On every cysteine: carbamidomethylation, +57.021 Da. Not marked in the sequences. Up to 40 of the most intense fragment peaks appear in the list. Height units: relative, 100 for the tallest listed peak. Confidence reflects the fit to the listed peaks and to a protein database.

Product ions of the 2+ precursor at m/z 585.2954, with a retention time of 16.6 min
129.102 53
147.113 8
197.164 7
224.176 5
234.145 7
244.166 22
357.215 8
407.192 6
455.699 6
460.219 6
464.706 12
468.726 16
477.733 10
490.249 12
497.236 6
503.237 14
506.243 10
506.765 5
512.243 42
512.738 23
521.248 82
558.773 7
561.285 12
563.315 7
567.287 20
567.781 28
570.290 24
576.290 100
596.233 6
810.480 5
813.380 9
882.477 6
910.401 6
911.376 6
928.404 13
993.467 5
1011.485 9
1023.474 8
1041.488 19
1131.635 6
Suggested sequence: none found

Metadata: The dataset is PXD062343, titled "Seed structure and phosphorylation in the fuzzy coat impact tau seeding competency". The sample under study is from Homo sapiens. Recorded for this sample: treatment: SAPK4 (MAPK13) kinase. Protease: trypsin. These are HCD spectra acquired on Orbitrap Exploris 480.